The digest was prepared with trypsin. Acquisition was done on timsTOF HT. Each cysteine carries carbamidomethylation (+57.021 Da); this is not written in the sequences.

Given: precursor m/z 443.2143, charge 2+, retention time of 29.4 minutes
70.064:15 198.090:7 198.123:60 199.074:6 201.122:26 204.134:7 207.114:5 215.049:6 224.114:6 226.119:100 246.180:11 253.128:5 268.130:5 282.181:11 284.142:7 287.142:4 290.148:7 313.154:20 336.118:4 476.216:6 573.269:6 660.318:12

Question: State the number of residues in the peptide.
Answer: It contains 7 residues.

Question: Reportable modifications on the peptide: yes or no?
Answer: Nope.

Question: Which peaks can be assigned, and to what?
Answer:
290.148  y2
476.216  y3
573.269  y4
287.142  y4++
660.318  y5
226.119  b2
313.154  b3
198.123  a2
284.142  internal PW
70.064  imm(P)

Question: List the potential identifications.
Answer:
#1 PQSPWDR | 85%

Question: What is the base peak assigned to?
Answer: Peak at m/z 226.119, assigned b2: the first 2 residues (PQ), charge 1+.

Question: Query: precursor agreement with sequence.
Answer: With a calculated m/z of 443.2143, the error comes to 0.0 ppm.

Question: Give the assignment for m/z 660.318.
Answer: m/z 660.318 is assigned as y5, that is, the last 5 residues (SPWDR), charge 1+.

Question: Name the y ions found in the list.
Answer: y2, y3, y4 and y5.